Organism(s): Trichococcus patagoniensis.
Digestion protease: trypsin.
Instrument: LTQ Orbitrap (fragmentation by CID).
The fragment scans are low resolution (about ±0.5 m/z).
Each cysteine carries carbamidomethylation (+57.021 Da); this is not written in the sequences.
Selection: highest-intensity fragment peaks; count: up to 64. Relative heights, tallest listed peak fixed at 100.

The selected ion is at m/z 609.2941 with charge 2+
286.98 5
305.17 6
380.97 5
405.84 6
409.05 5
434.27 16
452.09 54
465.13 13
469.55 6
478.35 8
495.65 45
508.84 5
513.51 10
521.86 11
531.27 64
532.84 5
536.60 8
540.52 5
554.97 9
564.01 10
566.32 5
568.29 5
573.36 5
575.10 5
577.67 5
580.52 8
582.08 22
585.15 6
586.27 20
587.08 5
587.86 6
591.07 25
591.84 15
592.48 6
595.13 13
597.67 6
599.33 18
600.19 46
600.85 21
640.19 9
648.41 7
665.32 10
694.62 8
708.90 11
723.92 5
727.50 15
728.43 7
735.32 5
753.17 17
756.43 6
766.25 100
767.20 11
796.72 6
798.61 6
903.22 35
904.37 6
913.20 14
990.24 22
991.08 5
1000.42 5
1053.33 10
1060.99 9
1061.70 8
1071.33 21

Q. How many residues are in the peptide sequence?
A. Length: 12 residues.

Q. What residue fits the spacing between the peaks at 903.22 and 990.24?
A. Subtraction gives 87.02, which matches the residue mass of serine (S) (87.03).

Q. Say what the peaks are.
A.
465.13: y4
766.25: y7 +GMI
903.22: y8 +H
990.24: y9 +S
495.65: y9++
531.27: y10++ +A
580.52: y11++ +V
452.09: b5
640.19: b7 +GM
753.17: b8 +I
913.20: b9 +C
1071.33: b11 +SA
735.32: b8-H2O
1053.33: b11-H2O
600.19: prec-H2O++
767.20: y7 iso1
904.37: y8 iso1
991.08: y9 iso1

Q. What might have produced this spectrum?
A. GVASHGMICSAK (confidence 99%)